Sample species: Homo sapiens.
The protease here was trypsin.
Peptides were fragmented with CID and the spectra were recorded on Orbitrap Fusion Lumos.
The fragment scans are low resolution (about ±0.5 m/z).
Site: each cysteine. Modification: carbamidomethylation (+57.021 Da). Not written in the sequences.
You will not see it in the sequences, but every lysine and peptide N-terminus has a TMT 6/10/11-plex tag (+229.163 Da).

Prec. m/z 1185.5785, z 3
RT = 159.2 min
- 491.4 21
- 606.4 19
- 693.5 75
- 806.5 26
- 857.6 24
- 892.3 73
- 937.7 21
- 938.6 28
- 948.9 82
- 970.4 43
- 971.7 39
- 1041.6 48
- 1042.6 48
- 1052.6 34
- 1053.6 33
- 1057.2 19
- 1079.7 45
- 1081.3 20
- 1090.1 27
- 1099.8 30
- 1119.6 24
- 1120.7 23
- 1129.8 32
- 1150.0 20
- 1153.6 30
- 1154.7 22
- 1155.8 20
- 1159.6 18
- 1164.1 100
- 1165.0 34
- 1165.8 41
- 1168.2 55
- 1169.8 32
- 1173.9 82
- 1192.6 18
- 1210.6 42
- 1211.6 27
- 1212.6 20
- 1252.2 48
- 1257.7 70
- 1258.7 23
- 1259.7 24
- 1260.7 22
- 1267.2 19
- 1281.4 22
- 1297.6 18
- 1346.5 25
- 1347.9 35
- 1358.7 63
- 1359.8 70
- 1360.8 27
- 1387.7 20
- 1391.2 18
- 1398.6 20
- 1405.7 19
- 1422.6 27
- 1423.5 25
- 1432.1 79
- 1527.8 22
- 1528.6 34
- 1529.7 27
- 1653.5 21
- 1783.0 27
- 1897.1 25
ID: LCLQLIASETPLDVLMETSGTDMLSDSDNR via the M+1 peak
Reliability: likely
Other possibilities: LCLQ[Deamidated]LIASETPLDVLMETSGTDMLSDSDNR - long shot
The extra dalton could be deamidation or an isotope peak.
Neutral mass: 3553.714 Da (M+1 peak)
Peak annotations for the first candidate: y4 at 491.4; y5 at 606.4; y6 at 693.5; y7 at 806.5; y8 at 937.7; y9 at 1052.6; y10 at 1153.6; y11 at 1210.6; y12 at 1297.6; y13 at 1398.6; y14 at 1527.8; y26++ at 1405.7; b5 at 857.6; b6 at 970.4; b7 at 1041.6; b9 at 1257.7; b10 at 1358.7; b14 at 1783.0; b15++ at 948.9; y10 iso1 at 1154.7; y11 iso1 at 1211.6; b9 iso1 at 1258.7